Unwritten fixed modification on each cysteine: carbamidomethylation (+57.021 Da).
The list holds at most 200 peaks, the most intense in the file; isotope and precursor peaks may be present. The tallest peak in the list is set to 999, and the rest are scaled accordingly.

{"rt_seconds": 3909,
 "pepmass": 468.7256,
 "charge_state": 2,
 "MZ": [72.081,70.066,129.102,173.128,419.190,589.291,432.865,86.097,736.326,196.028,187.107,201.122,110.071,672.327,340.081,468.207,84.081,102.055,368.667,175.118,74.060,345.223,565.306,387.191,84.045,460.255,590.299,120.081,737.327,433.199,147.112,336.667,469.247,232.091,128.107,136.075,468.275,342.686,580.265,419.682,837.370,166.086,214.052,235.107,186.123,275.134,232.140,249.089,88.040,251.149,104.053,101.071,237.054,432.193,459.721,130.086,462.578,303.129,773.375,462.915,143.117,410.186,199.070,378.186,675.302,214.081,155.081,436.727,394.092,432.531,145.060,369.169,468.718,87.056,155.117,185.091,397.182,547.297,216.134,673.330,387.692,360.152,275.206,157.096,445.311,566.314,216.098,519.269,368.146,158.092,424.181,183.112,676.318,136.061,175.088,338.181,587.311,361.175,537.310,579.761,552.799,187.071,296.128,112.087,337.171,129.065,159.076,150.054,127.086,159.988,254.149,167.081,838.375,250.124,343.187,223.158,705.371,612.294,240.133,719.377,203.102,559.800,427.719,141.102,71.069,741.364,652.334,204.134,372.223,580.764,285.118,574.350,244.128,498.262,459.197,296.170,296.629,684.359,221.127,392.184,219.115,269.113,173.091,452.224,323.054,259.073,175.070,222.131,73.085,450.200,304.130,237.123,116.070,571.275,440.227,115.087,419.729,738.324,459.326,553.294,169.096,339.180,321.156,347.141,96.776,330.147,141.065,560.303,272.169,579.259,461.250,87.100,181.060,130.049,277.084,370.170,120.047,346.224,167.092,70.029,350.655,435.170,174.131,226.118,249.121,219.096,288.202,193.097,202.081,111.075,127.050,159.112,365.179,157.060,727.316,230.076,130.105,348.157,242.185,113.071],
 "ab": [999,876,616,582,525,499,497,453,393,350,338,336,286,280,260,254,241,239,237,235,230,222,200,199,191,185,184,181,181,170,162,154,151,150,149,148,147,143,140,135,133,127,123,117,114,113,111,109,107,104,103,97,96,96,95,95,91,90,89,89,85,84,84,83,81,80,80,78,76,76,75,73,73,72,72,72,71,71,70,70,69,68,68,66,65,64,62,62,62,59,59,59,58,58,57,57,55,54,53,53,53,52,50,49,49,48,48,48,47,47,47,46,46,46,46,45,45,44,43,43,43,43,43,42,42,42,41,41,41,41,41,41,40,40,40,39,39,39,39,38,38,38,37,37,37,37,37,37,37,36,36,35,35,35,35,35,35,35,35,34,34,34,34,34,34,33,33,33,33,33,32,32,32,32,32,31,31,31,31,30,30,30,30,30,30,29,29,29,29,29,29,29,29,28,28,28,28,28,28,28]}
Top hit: VTM[Oxidation]EDLGR, probability 99%
Mods: oxidation on M3; Molecular formula: C37H65N11O15S; Cleavages seen: 6 of 7; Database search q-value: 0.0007; Measured neutral mass: 935.437 Da
Fragment ions: 72.081: V immonium | 73.085: V immonium isotope | 74.060: T immonium | 84.045: E-H2O immonium | 86.097: L/I immonium | 87.100: L/I immonium isotope | 88.040: D immonium | 102.055: E immonium | 104.053: M immonium | 112.087: R-NH3 immonium | 158.092: y1-NH3 | 173.128: a2 | 174.131: a2 isotope | 175.118: y1 | 183.112: b2-H2O | 201.122: b2 | 232.140: y2 | 330.147: b3-H2O | 336.667: y6-CH4SO++ | 337.171: y6-CH4SO++ isotope | 345.223: y3 | 346.224: y3 isotope | 348.157: b3 | 360.152: y6-NH3++ | 368.667: y6++ | 369.169: y6++ isotope | 387.191: y7-CH4SO++ | 387.692: y7-CH4SO++ isotope | 410.186: y7-H2O++ | 419.190: y7++ | 436.727: prec-CH4SO++ | 459.721: prec-H2O++ | 571.275: y5-H2O | 589.291: y5 | 590.299: y5 isotope | 672.327: y6-CH4SO | 673.330: y6-CH4SO isotope | 736.326: y6 | 737.327: y6 isotope | 738.324: y6 2nd isotope | 773.375: y7-CH4SO | 837.370: y7 | 838.375: y7 isotope

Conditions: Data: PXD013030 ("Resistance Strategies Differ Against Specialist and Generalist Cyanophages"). Sample conditions: organism: Synechococcus; treatment: cyanophage infection. Digested with trypsin. Mass spectrometer Q Exactive, fragmentation HCD.